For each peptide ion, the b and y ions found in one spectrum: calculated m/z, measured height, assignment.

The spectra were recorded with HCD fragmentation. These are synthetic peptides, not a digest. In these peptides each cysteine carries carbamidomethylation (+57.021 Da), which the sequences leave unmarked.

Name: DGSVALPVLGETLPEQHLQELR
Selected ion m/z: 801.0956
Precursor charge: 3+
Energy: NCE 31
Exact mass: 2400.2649
| ProductMz | Rel. Int. | ion |
| --- | --- | --- |
| 173.06 | 6 | b2 |
| 175.12 | 9 | y1 |
| 260.09 | 31 | b3 |
| 288.20 | 13 | y2 |
| 359.16 | 15 | b4 |
| 417.25 | 6 | y3 |
| 430.19 | 49 | b5 |
| 462.26 | 1 | y7++ |
| 543.28 | 14 | b6 |
| 545.30 | 10 | y4 |
| 575.30 | 20 | y9++ |
| 631.85 | 4 | y10++ |
| 640.33 | 1 | b7 |
| 658.39 | 11 | y5 |
| 739.40 | 1 | b8 |
| 746.89 | 2 | y12++ |
| 775.40 | 17 | y13++ |
| 795.45 | 9 | y6 |
| 831.94 | 22 | y14++ |
| 881.48 | 4 | y15++ |
| 923.51 | 6 | y7 |
| 930.00 | 100 | y16++ |
| 986.55 | 16 | y17++ |
| 1022.07 | 9 | y18++ |
| 1052.55 | 4 | y8 |
| 1071.60 | 2 | y19++ |
| 1149.60 | 82 | y9 |
| 1262.69 | 12 | y10 |
| 1363.73 | 12 | y11 |
| 1492.78 | 3 | y12 |
| 1549.80 | 13 | y13 |
| 1662.88 | 5 | y14 |

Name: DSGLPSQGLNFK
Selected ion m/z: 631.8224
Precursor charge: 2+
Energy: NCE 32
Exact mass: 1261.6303
| ProductMz | Rel. Int. | ion |
| --- | --- | --- |
| 147.11 | 2 | y1 |
| 203.07 | 5 | b2 |
| 260.09 | 37 | b3 |
| 294.18 | 3 | y2 |
| 373.17 | 7 | b4 |
| 408.22 | 8 | y3 |
| 445.74 | 31 | y8++ |
| 502.28 | 2 | y9++ |
| 521.31 | 2 | y4 |
| 557.26 | 1 | b6 |
| 578.33 | 8 | y5 |
| 706.39 | 5 | y6 |
| 793.42 | 14 | y7 |
| 890.47 | 100 | y8 |
| 1060.58 | 2 | y10 |

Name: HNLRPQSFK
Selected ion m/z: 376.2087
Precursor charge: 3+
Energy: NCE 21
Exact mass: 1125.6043
| ProductMz | Rel. Int. | ion |
| --- | --- | --- |
| 147.11 | 16 | y1 |
| 252.11 | 12 | b2 |
| 261.15 | 5 | b4++ |
| 294.18 | 3 | y2 |
| 303.67 | 3 | y5++ |
| 365.19 | 4 | b3 |
| 373.71 | 9 | b6++ |
| 381.21 | 2 | y3 |
| 381.72 | 2 | y6++ |
| 417.22 | 39 | b7++ |
| 438.26 | 26 | y7++ |
| 490.76 | 54 | b8++ |
| 495.28 | 100 | y8++ |
| 521.29 | 2 | b4 |
| 606.32 | 7 | y5 |
| 746.41 | 1 | b6 |
| 833.44 | 4 | b7 |

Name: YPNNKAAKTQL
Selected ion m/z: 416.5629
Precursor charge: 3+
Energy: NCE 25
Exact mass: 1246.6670
| ProductMz | Rel. Int. | ion |
| --- | --- | --- |
| 132.10 | 3 | y1 |
| 260.16 | 1 | y2 |
| 261.12 | 2 | b2 |
| 309.16 | 1 | b5++ |
| 316.19 | 1 | y6++ |
| 344.67 | 1 | b6++ |
| 361.21 | 1 | y3 |
| 375.17 | 1 | b3 |
| 380.19 | 1 | b7++ |
| 380.24 | 1 | y7++ |
| 437.26 | 1 | y8++ |
| 444.24 | 1 | b8++ |
| 489.21 | 1 | b4 |
| 489.30 | 2 | y4 |
| 494.28 | 11 | y9++ |
| 542.81 | 100 | y10++ |
| 558.79 | 2 | b10++ |
| 560.34 | 6 | y5 |
| 617.30 | 2 | b5 |
| 631.38 | 6 | y6 |
| 873.52 | 2 | y8 |
| 887.47 | 1 | b8 |
| 987.56 | 1 | y9 |

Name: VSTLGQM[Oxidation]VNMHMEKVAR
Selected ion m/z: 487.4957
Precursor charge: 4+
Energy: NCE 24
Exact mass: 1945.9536
| ProductMz | Rel. Int. | ion |
| --- | --- | --- |
| 175.12 | 3 | y1 |
| 187.11 | 30 | b2 |
| 246.16 | 3 | y2 |
| 401.24 | 3 | b4 |
| 435.73 | 8 | y7++ |
| 454.55 | 10 | y11+++ |
| 497.24 | 6 | y12+++ |
| 501.25 | 9 | y8++ |
| 516.25 | 79 | y13+++ |
| 553.94 | 75 | y14+++ |
| 558.28 | 54 | y9++ |
| 587.62 | 71 | y15+++ |
| 607.81 | 45 | y10++ |
| 616.64 | 60 | y16+++ |
| 681.33 | 38 | y11++ |
| 773.87 | 100 | y13++ |
| 830.41 | 20 | y14++ |

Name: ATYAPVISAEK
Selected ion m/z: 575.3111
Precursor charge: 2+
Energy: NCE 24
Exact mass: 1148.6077
| ProductMz | Rel. Int. | ion |
| --- | --- | --- |
| 147.11 | 1 | y1 |
| 173.09 | 12 | b2 |
| 276.16 | 1 | y2 |
| 336.16 | 19 | b3 |
| 347.19 | 1 | y3 |
| 372.22 | 28 | y7++ |
| 407.19 | 19 | b4 |
| 407.74 | 2 | y8++ |
| 434.22 | 4 | y4 |
| 489.27 | 6 | y9++ |
| 504.25 | 1 | b5 |
| 539.79 | 2 | y10++ |
| 547.31 | 3 | y5 |
| 603.31 | 1 | b6 |
| 646.38 | 2 | y6 |
| 716.40 | 1 | b7 |
| 743.43 | 100 | y7 |
| 803.43 | 1 | b8 |
| 814.47 | 29 | y8 |
| 977.53 | 33 | y9 |
| 1078.58 | 1 | y10 |

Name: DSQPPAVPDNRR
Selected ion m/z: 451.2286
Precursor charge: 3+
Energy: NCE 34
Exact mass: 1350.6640
| ProductMz | Rel. Int. | ion |
| --- | --- | --- |
| 175.12 | 25 | y1 |
| 203.07 | 8 | b2 |
| 223.14 | 23 | y3++ |
| 329.17 | 17 | y5++ |
| 331.12 | 2 | b3 |
| 378.71 | 7 | y6++ |
| 414.23 | 9 | y7++ |
| 445.26 | 11 | y3 |
| 462.75 | 100 | y8++ |
| 511.28 | 82 | y9++ |
| 560.29 | 1 | y4 |
| 575.31 | 1 | y10++ |
| 657.34 | 18 | y5 |
| 756.41 | 1 | y6 |
| 827.45 | 3 | y7 |
| 924.50 | 5 | y8 |

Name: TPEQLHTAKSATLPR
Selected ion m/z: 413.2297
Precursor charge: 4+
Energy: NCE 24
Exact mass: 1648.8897
| ProductMz | Rel. Int. | ion |
| --- | --- | --- |
| 136.59 | 1 | y2++ |
| 175.12 | 1 | y1 |
| 193.13 | 1 | y3++ |
| 199.11 | 5 | b2 |
| 243.66 | 1 | y4++ |
| 272.17 | 14 | y2 |
| 279.17 | 1 | y5++ |
| 322.69 | 1 | y6++ |
| 328.15 | 1 | b3 |
| 353.68 | 3 | b6++ |
| 361.21 | 1 | y10+++ |
| 385.26 | 7 | y3 |
| 386.74 | 2 | y7++ |
| 388.87 | 2 | b11+++ |
| 398.90 | 1 | y11+++ |
| 422.26 | 2 | y8++ |
| 422.55 | 1 | b12+++ |
| 439.72 | 1 | b8++ |
| 441.59 | 2 | y12+++ |
| 456.21 | 1 | b4 |
| 460.25 | 1 | b13+++ |
| 472.78 | 11 | y9++ |
| 484.60 | 15 | y13+++ |
| 486.30 | 9 | y4 |
| 503.77 | 2 | b9++ |
| 516.95 | 100 | y14+++ |
| 541.31 | 4 | y10++ |
| 547.29 | 1 | b10++ |
| 557.34 | 3 | y5 |
| 569.29 | 1 | b5 |
| 582.80 | 1 | b11++ |
| 597.85 | 3 | y11++ |
| 633.33 | 1 | b12++ |
| 644.37 | 6 | y6 |
| 661.88 | 4 | y12++ |
| 706.35 | 1 | b6 |
| 726.40 | 3 | y13++ |
| 772.47 | 1 | y7 |
| 843.50 | 1 | y8 |
| 878.44 | 1 | b8 |
| 944.55 | 1 | y9 |

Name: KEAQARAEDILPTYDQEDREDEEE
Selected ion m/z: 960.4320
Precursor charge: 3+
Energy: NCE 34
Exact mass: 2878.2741
| ProductMz | Rel. Int. | ion |
| --- | --- | --- |
| 148.06 | 13 | y1 |
| 258.14 | 3 | b2 |
| 277.10 | 2 | y2 |
| 329.18 | 2 | b3 |
| 342.69 | 1 | b6++ |
| 378.21 | 1 | b7++ |
| 406.15 | 1 | y3 |
| 442.73 | 3 | b8++ |
| 457.24 | 1 | b4 |
| 500.25 | 100 | b9++ |
| 528.28 | 1 | b5 |
| 556.79 | 46 | b10++ |
| 613.33 | 21 | b11++ |
| 661.86 | 3 | b12++ |
| 684.38 | 2 | b6 |
| 712.38 | 2 | b13++ |
| 755.42 | 1 | b7 |
| 806.32 | 12 | y6 |
| 827.82 | 9 | y13++ |
| 851.43 | 1 | b15++ |
| 921.34 | 8 | y7 |
| 999.49 | 35 | b9 |
| 1050.39 | 5 | y8 |
| 1112.57 | 17 | b10 |
| 1115.54 | 1 | b19++ |
| 1178.44 | 9 | y9 |
| 1180.06 | 1 | b20++ |
| 1225.65 | 21 | b11 |
| 1237.58 | 2 | b21++ |
| 1293.47 | 8 | y10 |
| 1302.10 | 1 | b22++ |
| 1311.58 | 2 | y22++ |
| 1366.62 | 1 | b23++ |
| 1376.10 | 1 | y23++ |
| 1456.53 | 2 | y11 |

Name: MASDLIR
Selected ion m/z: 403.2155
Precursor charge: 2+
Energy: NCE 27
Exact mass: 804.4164
| ProductMz | Rel. Int. | ion |
| --- | --- | --- |
| 175.12 | 12 | y1 |
| 203.08 | 24 | b2 |
| 288.20 | 2 | y2 |
| 401.29 | 20 | y3 |
| 516.31 | 12 | y4 |
| 603.35 | 100 | y5 |
| 674.38 | 82 | y6 |

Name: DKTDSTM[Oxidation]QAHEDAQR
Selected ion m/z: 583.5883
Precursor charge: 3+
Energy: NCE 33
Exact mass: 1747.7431
| ProductMz | Rel. Int. | ion |
| --- | --- | --- |
| 175.12 | 68 | y1 |
| 244.13 | 50 | b2 |
| 345.18 | 30 | b3 |
| 374.21 | 33 | y3 |
| 378.18 | 37 | y6++ |
| 489.24 | 27 | y4 |
| 551.24 | 61 | y9++ |
| 618.28 | 51 | y5 |
| 645.28 | 50 | y11++ |
| 702.79 | 44 | y12++ |
| 753.32 | 100 | y13++ |
| 755.34 | 82 | y6 |
| 826.38 | 45 | y7 |

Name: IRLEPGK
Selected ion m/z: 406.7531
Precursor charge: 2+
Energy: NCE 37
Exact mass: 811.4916
| ProductMz | Rel. Int. | ion |
| --- | --- | --- |
| 147.11 | 33 | y1 |
| 204.13 | 33 | y2 |
| 256.66 | 6 | b4++ |
| 270.19 | 35 | b2 |
| 301.19 | 39 | y3 |
| 350.21 | 1 | y6++ |
| 383.28 | 15 | b3 |
| 512.32 | 100 | b4 |
| 543.31 | 1 | y5 |
| 609.37 | 4 | b5 |
| 666.39 | 23 | b6 |
| 699.41 | 3 | y6 |

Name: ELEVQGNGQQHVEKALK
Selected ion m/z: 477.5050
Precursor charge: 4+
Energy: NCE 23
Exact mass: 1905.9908
| ProductMz | Rel. Int. | ion |
| --- | --- | --- |
| 147.11 | 4 | y1 |
| 243.13 | 7 | b2 |
| 260.20 | 2 | y2 |
| 331.23 | 2 | y3 |
| 344.22 | 1 | y6++ |
| 372.18 | 12 | b3 |
| 379.88 | 7 | y10+++ |
| 412.75 | 2 | y7++ |
| 417.90 | 4 | y11+++ |
| 436.91 | 29 | y12+++ |
| 459.33 | 1 | y4 |
| 471.24 | 11 | b4 |
| 476.78 | 8 | y8++ |
| 479.59 | 47 | y13+++ |
| 512.61 | 35 | y14+++ |
| 540.81 | 5 | y9++ |
| 555.63 | 4 | y15+++ |
| 569.32 | 52 | y10++ |
| 588.37 | 2 | y5 |
| 593.32 | 2 | y16+++ |
| 599.30 | 2 | b5 |
| 626.34 | 23 | y11++ |
| 654.85 | 100 | y12++ |
| 687.44 | 1 | y6 |
| 718.88 | 13 | y13++ |
| 768.42 | 1 | y14++ |
| 824.50 | 2 | y7 |

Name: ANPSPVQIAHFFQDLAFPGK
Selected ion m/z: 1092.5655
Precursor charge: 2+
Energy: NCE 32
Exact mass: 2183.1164
| ProductMz | Rel. Int. | ion |
| --- | --- | --- |
| 147.11 | 7 | y1 |
| 186.09 | 10 | b2 |
| 204.13 | 12 | y2 |
| 283.14 | 3 | b3 |
| 301.19 | 100 | y3 |
| 370.17 | 6 | b4 |
| 448.26 | 21 | y4 |
| 467.22 | 1 | b5 |
| 519.29 | 5 | y5 |
| 566.29 | 1 | b6 |
| 632.38 | 5 | y6 |
| 694.35 | 3 | b7 |
| 719.37 | 1 | b13++ |
| 747.40 | 2 | y7 |
| 776.88 | 5 | b14++ |
| 807.44 | 2 | b8 |
| 809.92 | 1 | y14++ |
| 833.42 | 2 | b15++ |
| 868.94 | 1 | b16++ |
| 875.46 | 2 | y8 |
| 878.47 | 2 | b9 |
| 907.98 | 11 | y16++ |
| 942.48 | 1 | b17++ |
| 951.50 | 1 | y17++ |
| 991.00 | 1 | b18++ |
| 1000.03 | 14 | y18++ |
| 1015.53 | 4 | b10 |
| 1022.53 | 4 | y9 |
| 1057.05 | 1 | y19++ |
| 1162.60 | 4 | b11 |
| 1169.60 | 5 | y10 |
| 1306.66 | 8 | y11 |
| 1309.67 | 3 | b12 |
| 1377.69 | 9 | y12 |
| 1437.73 | 1 | b13 |
| 1490.78 | 4 | y13 |
| 1552.75 | 6 | b14 |
| 1618.84 | 2 | y14 |
| 1665.84 | 3 | b15 |
| 1717.91 | 1 | y15 |
| 1736.88 | 8 | b16 |
| 1814.96 | 6 | y16 |
| 1883.94 | 8 | b17 |
| 1901.99 | 1 | y17 |